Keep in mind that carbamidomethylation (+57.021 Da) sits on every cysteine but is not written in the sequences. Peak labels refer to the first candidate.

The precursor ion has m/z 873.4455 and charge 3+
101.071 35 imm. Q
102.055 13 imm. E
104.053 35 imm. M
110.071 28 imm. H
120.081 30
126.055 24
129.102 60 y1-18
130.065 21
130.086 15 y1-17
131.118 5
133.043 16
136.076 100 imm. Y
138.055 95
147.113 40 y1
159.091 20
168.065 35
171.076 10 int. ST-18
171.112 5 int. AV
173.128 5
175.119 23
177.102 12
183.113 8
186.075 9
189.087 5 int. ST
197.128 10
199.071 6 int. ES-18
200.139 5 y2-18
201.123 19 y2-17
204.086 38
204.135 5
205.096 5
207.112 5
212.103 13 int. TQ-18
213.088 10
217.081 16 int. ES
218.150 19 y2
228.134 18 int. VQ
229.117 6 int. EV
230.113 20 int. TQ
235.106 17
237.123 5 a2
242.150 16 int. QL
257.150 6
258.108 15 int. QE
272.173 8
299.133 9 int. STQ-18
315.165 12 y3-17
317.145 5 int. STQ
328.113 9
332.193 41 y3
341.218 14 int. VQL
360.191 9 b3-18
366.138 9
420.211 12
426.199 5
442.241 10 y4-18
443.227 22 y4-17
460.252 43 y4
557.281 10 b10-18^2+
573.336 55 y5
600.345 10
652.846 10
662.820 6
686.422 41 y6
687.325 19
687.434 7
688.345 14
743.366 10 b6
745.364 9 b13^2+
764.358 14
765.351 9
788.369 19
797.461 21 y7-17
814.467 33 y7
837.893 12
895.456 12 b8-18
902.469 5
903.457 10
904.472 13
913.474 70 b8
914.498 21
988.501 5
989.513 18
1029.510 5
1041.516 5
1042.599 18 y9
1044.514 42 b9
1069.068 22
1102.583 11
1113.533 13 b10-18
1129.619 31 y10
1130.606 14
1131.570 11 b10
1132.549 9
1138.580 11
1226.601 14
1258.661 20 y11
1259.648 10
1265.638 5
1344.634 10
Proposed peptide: YTLLHDAVMSTQESEVQLLQNAK
Est. probability: 0.99
Other contenders: none
Elemental formula: C113H184N30O39S | Precursor mass error: +3.4 ppm | Cleavages seen: 14 of 22 | Protein: Coiled-coil domain-containing protein 146 (CCDC146, Q8IYE0)

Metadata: The sample was sourced from Homo sapiens. Experimental condition: material: ejaculated spermatozoa. Cleavage enzyme: trypsin. Acquired with HCD fragmentation.